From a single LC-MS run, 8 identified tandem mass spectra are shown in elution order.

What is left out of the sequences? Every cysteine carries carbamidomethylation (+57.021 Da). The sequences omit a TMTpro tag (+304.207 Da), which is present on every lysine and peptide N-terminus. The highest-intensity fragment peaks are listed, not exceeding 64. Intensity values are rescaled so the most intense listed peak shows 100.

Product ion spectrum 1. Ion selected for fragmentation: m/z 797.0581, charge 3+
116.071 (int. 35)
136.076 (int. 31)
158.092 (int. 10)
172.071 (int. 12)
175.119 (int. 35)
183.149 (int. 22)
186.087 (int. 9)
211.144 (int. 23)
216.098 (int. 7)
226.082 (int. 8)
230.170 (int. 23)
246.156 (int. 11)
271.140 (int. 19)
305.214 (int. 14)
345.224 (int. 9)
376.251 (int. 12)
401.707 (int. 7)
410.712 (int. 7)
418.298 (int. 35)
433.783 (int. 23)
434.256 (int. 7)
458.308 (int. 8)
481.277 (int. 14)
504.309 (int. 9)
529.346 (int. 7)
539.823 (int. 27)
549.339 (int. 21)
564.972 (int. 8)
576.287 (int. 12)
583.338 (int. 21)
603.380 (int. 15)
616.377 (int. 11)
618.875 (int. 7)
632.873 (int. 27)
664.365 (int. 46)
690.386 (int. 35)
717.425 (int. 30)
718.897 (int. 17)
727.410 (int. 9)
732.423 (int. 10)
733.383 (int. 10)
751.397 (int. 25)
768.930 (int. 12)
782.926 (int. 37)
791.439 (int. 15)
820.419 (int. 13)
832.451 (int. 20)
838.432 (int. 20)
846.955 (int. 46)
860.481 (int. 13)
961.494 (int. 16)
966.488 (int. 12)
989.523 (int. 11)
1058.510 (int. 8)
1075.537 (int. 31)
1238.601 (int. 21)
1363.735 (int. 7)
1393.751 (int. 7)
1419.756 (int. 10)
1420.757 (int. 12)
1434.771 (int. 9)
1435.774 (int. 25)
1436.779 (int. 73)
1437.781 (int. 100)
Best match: IMDSSQNAYNEDTSALVAR (0.99)
Mods: only the fixed ones
Precursor error: -1.1 ppm
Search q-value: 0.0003
Stretches of unproven order: N7-A8
Fragment matches:
m/z 175.119: y1
m/z 246.156: y2
m/z 345.224: y3
m/z 458.308: y4
m/z 529.346: y5
m/z 616.377: y6
m/z 717.425: y7
m/z 832.451: y8
m/z 961.494: y9
m/z 1075.537: y10
m/z 1238.601: y11
m/z 418.298: b1
m/z 549.339: b2
m/z 664.365: b3
m/z 751.397: b4
m/z 838.432: b5
m/z 966.488: b6
m/z 158.092: y1-NH3
m/z 1058.510: y10-NH3
m/z 733.383: b4-H2O
m/z 820.419: b5-H2O
m/z 136.076: immonium Y
m/z 305.214: tag ion
Another precursor seems to contribute: AQVEQELTTLR, 2+, precursor 796.46. Ions: b2 504.309, b3 603.380, b4 732.423, b5 860.481, b6 989.523

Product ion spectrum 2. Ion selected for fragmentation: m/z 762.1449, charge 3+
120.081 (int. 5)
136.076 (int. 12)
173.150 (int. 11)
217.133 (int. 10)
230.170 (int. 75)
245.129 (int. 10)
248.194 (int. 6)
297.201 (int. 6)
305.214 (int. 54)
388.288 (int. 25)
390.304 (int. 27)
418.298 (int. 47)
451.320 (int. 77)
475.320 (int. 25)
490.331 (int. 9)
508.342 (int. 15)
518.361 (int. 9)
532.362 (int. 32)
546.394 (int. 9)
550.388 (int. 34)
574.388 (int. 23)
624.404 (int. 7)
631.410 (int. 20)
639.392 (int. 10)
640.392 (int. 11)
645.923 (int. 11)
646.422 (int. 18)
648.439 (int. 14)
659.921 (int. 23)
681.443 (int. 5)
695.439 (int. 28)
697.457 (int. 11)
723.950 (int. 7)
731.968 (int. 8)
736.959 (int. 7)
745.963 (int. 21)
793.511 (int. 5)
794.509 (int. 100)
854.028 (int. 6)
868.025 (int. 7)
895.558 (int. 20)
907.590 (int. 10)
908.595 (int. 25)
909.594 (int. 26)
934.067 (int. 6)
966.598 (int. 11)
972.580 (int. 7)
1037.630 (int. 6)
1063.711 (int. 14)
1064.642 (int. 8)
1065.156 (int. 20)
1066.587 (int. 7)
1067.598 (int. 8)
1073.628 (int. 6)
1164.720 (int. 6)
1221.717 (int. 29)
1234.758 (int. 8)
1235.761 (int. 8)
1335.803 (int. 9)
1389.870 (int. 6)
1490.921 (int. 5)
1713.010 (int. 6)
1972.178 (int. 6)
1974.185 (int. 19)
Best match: IGVGKPSAATPFVK (0.99)
Mods: only the fixed ones
Precursor error: -0.3 ppm
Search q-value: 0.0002
Stretches of unproven order: P6-S7
Fragment matches:
m/z 451.320: y1
m/z 550.388: y2
m/z 697.457: y3
m/z 794.509: y4
m/z 895.558: y5
m/z 966.598: y6
m/z 1037.630: y7
m/z 1221.717: y9
m/z 934.067: y13++
m/z 418.298: b1
m/z 475.320: b2
m/z 574.388: b3
m/z 631.410: b4
m/z 1063.711: b5
m/z 532.362: b5++
m/z 624.404: b7++
m/z 659.921: b8++
m/z 1389.870: b9
m/z 695.439: b9++
m/z 1490.921: b10
m/z 745.963: b10++
m/z 868.025: b12++
m/z 736.959: b10-H2O++
m/z 390.304: a1
m/z 546.394: a3
m/z 217.133: int PF-CO
m/z 245.129: int PF
m/z 490.331: int GK
m/z 646.422: int GVGK
m/z 120.081: immonium F
m/z 305.214: tag ion

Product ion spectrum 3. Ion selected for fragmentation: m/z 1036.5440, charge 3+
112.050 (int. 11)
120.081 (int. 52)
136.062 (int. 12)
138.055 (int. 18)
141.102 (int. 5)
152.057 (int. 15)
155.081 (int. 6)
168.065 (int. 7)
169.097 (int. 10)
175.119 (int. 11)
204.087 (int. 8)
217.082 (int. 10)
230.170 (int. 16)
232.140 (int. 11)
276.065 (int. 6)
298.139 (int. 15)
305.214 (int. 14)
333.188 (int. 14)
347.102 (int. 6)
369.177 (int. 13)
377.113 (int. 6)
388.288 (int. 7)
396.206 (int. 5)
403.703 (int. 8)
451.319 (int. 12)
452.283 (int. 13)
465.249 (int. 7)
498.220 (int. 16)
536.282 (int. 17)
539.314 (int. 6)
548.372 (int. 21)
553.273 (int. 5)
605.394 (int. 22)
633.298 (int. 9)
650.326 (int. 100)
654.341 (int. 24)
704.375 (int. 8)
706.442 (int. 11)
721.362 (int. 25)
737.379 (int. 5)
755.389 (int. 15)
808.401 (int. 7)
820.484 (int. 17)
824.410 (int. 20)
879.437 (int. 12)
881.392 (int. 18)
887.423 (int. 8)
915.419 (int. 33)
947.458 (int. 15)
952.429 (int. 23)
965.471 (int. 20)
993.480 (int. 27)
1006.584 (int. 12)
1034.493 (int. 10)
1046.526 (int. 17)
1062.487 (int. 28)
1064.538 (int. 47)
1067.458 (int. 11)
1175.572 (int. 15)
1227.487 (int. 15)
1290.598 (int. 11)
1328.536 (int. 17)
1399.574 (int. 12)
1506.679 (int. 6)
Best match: CAPASSSVPAEAELAGEGISVNTGPK (0.90)
Mods: only the fixed ones
Precursor error: -0.0 ppm
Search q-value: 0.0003
Stretches of unproven order: P3-A4, P9-I19, S20-V21
Fragment matches:
m/z 451.319: y1
m/z 548.372: y2
m/z 605.394: y3
m/z 706.442: y4
m/z 820.484: y5
m/z 1006.584: y7
m/z 465.249: b1
m/z 536.282: b2
m/z 704.375: b4
m/z 965.471: b7
m/z 1064.538: b8
m/z 947.458: b7-H2O
m/z 1046.526: b8-H2O
m/z 298.139: int PAE
m/z 369.177: int PAEA
m/z 498.220: int PAEAE
m/z 305.214: tag ion

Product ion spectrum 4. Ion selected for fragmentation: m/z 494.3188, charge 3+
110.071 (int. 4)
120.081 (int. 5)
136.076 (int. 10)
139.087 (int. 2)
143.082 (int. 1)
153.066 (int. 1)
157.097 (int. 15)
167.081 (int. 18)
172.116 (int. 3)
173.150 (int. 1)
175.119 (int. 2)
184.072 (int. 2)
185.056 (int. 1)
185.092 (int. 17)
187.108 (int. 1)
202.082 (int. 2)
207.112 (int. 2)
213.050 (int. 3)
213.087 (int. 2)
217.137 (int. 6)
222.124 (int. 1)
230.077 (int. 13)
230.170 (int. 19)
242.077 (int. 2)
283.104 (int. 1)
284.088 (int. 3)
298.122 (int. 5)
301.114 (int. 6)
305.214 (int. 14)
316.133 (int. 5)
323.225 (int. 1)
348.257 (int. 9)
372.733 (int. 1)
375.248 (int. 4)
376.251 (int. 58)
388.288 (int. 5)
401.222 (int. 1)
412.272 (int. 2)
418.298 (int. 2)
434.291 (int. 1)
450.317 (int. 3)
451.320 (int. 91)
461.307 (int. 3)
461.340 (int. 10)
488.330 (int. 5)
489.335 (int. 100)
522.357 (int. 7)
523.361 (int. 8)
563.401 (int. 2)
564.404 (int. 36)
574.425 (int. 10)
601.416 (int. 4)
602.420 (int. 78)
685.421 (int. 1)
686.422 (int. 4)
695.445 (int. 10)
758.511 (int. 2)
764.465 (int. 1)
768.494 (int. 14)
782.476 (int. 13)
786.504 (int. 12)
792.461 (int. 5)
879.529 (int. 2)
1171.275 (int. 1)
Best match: ALLPSMIK (0.99)
Mods: only the fixed ones
Precursor error: +0.1 ppm
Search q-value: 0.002
Stretches of unproven order: none
Fragment matches:
m/z 451.320: y1
m/z 564.404: y2
m/z 695.445: y3
m/z 782.476: y4
m/z 879.529: y5
m/z 376.251: b1
m/z 489.335: b2
m/z 602.420: b3
m/z 786.504: b5
m/z 434.291: y1-NH3
m/z 764.465: y4-H2O
m/z 768.494: b5-H2O
m/z 348.257: a1
m/z 461.340: a2
m/z 574.425: a3
m/z 758.511: a5
m/z 157.097: int PS-CO
m/z 167.081: int PS-H2O
m/z 185.092: int PS
m/z 298.122: int PSM-H2O
m/z 316.133: int PSM
m/z 305.214: tag ion

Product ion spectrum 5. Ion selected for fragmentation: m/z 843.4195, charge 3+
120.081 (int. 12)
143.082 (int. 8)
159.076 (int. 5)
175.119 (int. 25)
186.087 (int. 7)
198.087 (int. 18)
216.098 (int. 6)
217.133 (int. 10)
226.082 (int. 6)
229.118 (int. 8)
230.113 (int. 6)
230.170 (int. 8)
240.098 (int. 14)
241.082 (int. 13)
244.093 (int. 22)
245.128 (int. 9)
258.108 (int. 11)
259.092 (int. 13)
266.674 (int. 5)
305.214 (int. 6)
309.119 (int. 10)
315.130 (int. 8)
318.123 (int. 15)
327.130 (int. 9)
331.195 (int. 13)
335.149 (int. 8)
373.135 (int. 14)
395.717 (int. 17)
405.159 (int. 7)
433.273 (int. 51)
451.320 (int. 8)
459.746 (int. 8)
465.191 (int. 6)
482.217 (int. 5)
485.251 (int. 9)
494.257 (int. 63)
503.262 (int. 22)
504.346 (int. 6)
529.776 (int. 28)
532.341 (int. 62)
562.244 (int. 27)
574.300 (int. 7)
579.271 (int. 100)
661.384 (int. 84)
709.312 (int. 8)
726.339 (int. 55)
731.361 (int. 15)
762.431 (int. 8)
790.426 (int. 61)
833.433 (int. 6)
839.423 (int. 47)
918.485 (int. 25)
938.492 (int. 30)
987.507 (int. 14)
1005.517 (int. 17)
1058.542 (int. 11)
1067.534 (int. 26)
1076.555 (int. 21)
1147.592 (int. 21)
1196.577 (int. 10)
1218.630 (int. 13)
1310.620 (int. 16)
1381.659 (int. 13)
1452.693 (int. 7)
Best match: QVEEQSAAANEEVLFPFCR (0.99)
Mods: only the fixed ones
Precursor error: +1.1 ppm
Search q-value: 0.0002
Stretches of unproven order: none
Fragment matches:
m/z 175.119: y1
m/z 335.149: y2
m/z 482.217: y3
m/z 579.271: y4
m/z 726.339: y5
m/z 839.423: y6
m/z 938.492: y7
m/z 1067.534: y8
m/z 1196.577: y9
m/z 1310.620: y10
m/z 1381.659: y11
m/z 1452.693: y12
m/z 433.273: b1
m/z 532.341: b2
m/z 661.384: b3
m/z 790.426: b4
m/z 918.485: b5
m/z 1005.517: b6
m/z 1076.555: b7
m/z 1147.592: b8
m/z 1218.630: b9
m/z 318.123: y2-NH3
m/z 465.191: y3-NH3
m/z 562.244: y4-NH3
m/z 709.312: y5-NH3
m/z 987.507: b6-H2O
m/z 1058.542: b7-H2O
m/z 504.346: a2
m/z 762.431: a4
m/z 143.082: int AA
m/z 159.076: int SA
m/z 186.087: int AN
m/z 198.087: int QS-H2O
m/z 216.098: int QS
m/z 217.133: int FP-CO
m/z 226.082: int NE-H2O
m/z 229.118: int VE
m/z 230.113: int SAA
m/z 240.098: int EQ-H2O
m/z 241.082: int EE-H2O
m/z 244.093: int NE
m/z 245.128: int FP
m/z 258.108: int EQ
m/z 259.092: int EE
m/z 315.130: int ANE
m/z 373.135: int NEE
m/z 405.159: int PFC
m/z 120.081: immonium F
m/z 305.214: tag ion

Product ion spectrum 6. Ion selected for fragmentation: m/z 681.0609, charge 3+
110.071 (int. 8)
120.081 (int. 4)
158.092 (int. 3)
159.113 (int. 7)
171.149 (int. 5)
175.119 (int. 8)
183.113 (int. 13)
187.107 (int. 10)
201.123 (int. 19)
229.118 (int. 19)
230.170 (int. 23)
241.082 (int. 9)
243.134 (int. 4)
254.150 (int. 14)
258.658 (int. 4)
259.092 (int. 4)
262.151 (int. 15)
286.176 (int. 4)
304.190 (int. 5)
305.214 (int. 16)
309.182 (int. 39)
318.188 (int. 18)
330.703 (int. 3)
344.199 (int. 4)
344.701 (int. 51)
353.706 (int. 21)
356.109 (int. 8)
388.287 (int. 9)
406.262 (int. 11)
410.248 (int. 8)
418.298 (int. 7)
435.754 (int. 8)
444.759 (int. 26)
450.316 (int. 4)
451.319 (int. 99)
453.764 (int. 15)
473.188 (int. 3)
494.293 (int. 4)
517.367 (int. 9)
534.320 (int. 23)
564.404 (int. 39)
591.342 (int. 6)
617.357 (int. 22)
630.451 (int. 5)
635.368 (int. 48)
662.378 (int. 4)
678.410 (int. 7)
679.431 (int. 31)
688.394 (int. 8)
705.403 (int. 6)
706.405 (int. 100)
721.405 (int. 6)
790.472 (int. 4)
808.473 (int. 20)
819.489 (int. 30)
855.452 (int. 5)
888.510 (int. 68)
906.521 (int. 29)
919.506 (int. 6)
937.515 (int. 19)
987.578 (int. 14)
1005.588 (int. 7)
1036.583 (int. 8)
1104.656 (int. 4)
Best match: TQTAISVVEEDLK (0.99)
Mods: only the fixed ones
Precursor error: +0.4 ppm
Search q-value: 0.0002
Stretches of unproven order: none
Fragment matches:
m/z 451.319: y1
m/z 564.404: y2
m/z 679.431: y3
m/z 808.473: y4
m/z 937.515: y5
m/z 1036.583: y6
m/z 406.262: b1
m/z 534.320: b2
m/z 635.368: b3
m/z 706.405: b4
m/z 819.489: b5
m/z 906.521: b6
m/z 1005.588: b7
m/z 1104.656: b8
m/z 919.506: y5-H2O
m/z 617.357: b3-H2O
m/z 688.394: b4-H2O
m/z 888.510: b6-H2O
m/z 987.578: b7-H2O
m/z 678.410: a4
m/z 159.113: int SV-CO
m/z 183.113: int IS-H2O
m/z 187.107: int SV
m/z 201.123: int IS
m/z 229.118: int VE
m/z 241.082: int EE-H2O
m/z 259.092: int EE
m/z 286.176: int TAI
m/z 473.188: int VEED
m/z 305.214: tag ion

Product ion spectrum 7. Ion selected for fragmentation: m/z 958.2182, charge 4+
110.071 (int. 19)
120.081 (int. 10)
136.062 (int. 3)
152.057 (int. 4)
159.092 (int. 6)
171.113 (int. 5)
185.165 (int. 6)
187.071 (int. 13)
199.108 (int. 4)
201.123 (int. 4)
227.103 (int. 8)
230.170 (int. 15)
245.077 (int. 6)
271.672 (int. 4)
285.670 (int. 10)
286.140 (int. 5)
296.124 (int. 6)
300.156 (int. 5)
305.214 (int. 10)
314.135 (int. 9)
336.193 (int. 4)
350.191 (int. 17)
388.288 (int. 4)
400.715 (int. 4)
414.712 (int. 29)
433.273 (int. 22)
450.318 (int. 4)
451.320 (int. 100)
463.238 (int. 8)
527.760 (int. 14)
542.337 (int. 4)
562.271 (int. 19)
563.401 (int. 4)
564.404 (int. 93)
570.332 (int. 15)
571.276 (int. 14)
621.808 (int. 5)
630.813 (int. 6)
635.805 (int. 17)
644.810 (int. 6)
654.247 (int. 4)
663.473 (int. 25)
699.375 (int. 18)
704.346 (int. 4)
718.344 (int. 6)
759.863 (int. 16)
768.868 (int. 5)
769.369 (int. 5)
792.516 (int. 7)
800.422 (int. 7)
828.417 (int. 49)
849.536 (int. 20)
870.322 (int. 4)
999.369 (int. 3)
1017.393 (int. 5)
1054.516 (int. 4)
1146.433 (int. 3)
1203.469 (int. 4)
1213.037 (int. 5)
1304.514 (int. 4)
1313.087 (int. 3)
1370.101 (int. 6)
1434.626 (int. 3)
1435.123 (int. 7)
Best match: QHEEPESFFTWFTDHSDAGADELGEVIK (0.99)
Mods: only the fixed ones
Precursor error: +0.8 ppm
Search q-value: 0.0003
Stretches of unproven order: W11-D17, A18-D21
Fragment matches:
m/z 451.320: y1
m/z 564.404: y2
m/z 663.473: y3
m/z 792.516: y4
m/z 849.536: y5
m/z 433.273: b1
m/z 570.332: b2
m/z 285.670: b2++
m/z 699.375: b3
m/z 350.191: b3++
m/z 828.417: b4
m/z 414.712: b4++
m/z 463.238: b5++
m/z 1054.516: b6
m/z 527.760: b6++
m/z 571.276: b7++
m/z 644.810: b8++
m/z 718.344: b9++
m/z 768.868: b10++
m/z 1213.037: b17++
m/z 1370.101: b21++
m/z 1434.626: b22++
m/z 562.271: b7-H2O++
m/z 635.805: b8-H2O++
m/z 759.863: b10-H2O++
m/z 542.337: a2
m/z 800.422: a4
m/z 171.113: int LG
m/z 187.071: int DA
m/z 199.108: int EP-CO
m/z 227.103: int EP
m/z 245.077: int DE
m/z 286.140: int GEV
m/z 296.124: int PES-H2O
m/z 300.156: int ELG
m/z 314.135: int PES
m/z 110.071: immonium H
m/z 120.081: immonium F
m/z 159.092: immonium W
m/z 305.214: tag ion
m/z 769.369: b10++ M+1
m/z 1435.123: b22++ M+1

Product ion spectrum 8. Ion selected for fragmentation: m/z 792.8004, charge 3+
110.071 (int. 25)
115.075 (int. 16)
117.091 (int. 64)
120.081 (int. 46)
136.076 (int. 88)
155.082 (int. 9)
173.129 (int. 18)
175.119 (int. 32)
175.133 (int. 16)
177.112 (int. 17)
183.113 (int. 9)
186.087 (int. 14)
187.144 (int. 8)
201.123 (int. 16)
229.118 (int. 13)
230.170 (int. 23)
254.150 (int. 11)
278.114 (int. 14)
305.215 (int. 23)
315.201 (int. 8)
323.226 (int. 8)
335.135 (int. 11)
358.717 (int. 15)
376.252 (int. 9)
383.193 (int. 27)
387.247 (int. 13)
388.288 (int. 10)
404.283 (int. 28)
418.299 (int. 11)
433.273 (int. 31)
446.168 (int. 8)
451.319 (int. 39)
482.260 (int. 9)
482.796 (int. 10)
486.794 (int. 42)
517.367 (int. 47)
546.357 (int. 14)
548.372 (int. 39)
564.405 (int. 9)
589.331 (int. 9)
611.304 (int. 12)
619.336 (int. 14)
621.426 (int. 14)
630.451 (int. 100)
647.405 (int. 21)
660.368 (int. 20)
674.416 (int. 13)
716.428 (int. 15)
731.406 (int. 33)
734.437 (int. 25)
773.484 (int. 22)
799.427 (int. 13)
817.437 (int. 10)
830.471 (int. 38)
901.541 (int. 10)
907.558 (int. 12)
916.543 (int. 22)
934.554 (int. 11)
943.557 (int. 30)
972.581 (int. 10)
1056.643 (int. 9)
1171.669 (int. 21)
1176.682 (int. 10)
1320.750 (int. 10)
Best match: VLIYNGQLDIIVAAALTER (0.99)
Mods: only the fixed ones
Precursor error: +1.9 ppm
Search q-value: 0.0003
Stretches of unproven order: Y4-N5, G6-L8, A15-E18
Fragment matches:
m/z 175.119: y1
m/z 589.331: y5
m/z 660.368: y6
m/z 731.406: y7
m/z 830.471: y8
m/z 943.557: y9
m/z 1056.643: y10
m/z 1171.669: y11
m/z 404.283: b1
m/z 517.367: b2
m/z 630.451: b3
m/z 907.558: b5
m/z 1320.750: b9
m/z 335.135: int YNG
m/z 136.076: immonium Y
m/z 305.215: tag ion

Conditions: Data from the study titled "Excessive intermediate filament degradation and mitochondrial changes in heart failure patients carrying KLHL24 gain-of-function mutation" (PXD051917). The sample was taken from Homo sapiens. Cardiomyocytes were lysed in SDS, reduced, alkylated, digested with trypsin, labelled with TMTpro, pooled and split into 20 high-pH fractions. FFPE heart tissue was digested label-free. Both were run on nanoLC C18 with Orbitrap Exploris 480 DDA. Peptides were generated by digestion with trypsin. Fragment spectra were generated by HCD and measured on Orbitrap Exploris 480.